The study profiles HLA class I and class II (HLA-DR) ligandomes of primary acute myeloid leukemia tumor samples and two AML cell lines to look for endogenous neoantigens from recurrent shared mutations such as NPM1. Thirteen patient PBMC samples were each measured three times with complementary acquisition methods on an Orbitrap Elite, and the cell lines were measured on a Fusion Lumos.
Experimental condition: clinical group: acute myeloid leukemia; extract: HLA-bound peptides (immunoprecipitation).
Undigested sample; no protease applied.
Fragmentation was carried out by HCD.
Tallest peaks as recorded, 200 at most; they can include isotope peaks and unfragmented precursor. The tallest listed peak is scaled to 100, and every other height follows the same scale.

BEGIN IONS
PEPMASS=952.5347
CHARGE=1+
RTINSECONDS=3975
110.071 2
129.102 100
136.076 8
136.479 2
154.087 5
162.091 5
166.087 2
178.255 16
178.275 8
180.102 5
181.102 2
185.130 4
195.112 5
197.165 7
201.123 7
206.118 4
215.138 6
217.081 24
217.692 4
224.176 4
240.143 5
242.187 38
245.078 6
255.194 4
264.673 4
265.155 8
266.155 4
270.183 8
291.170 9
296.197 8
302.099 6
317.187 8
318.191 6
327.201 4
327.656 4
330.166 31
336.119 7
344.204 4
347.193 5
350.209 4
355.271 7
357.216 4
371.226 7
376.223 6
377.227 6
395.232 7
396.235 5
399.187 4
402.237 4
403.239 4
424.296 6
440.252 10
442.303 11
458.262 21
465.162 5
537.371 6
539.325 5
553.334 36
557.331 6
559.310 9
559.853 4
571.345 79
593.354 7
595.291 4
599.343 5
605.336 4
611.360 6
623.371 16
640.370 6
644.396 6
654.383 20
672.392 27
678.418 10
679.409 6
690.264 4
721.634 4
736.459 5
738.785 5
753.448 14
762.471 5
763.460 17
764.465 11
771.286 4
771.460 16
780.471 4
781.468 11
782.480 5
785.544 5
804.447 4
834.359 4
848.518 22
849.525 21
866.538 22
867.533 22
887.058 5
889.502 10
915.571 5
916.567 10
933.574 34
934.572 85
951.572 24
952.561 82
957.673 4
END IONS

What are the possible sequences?
TDIKITVY
Confidence in the match: 0.99

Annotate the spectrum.
571.35 -> b5, 553.33 -> b5-H2O, 330.17 -> b3, 672.39 -> b6, 217.08 -> b2, 458.26 -> b4, 654.38 -> b6-H2O, 623.37 -> y5, 771.46 -> b7, 753.45 -> b7-H2O, 442.30 -> KITV internal, 440.25 -> b4-H2O, 136.08 -> imm. Y, 355.27 -> IKI internal, 644.40 -> a6, 736.46 -> y6

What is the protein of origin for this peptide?
ADP-ribose glycohydrolase OARD1 (OARD1, Q9Y530), residues 143 to 150.

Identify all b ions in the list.
b2, b3, b4, b5, b6 and b7.

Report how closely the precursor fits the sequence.
The error is -0.3 ppm relative to the theoretical m/z of 952.5350.